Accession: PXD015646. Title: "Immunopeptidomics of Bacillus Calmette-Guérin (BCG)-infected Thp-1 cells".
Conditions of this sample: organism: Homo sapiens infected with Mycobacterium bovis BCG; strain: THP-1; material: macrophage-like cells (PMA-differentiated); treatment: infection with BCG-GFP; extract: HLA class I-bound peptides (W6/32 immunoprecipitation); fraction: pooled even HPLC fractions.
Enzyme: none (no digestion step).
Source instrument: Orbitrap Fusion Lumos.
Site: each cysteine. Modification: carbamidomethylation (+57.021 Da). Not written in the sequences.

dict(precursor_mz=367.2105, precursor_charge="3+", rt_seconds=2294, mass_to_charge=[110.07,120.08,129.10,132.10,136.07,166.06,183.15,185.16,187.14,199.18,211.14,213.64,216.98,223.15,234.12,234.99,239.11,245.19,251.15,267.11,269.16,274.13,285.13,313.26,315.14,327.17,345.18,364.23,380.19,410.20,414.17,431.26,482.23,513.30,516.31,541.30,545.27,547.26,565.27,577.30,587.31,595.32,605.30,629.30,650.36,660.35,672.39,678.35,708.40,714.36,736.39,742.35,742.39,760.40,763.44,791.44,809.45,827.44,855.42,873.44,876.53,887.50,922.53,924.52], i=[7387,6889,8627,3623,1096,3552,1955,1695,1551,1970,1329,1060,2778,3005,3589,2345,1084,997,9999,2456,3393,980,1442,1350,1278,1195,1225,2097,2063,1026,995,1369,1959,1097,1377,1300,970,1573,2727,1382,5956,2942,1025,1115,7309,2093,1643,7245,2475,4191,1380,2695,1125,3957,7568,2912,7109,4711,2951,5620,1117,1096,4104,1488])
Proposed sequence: ILHESKM(ox)LL
Est. probability: 85%
Modified residues: oxidation on M7 | Theoretical neutral mass: 1098.6107 Da | Bond coverage: 5 of 8 | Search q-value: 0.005 | From protein: Conserved oligomeric Golgi complex subunit 1 (COG1, Q8WTW3) | Position in protein: 190-198 | Order not fixed by the main ion series: E4-K6
Assigned peaks:
132.10: y1
245.19: y2
736.39: y6
873.44: y7
364.23: b3
708.40: b6
672.39: y6-CH4SO
809.45: y7-CH4SO
922.53: y8-CH4SO
791.44: b7-CH4SO
199.18: a2
110.07: H immonium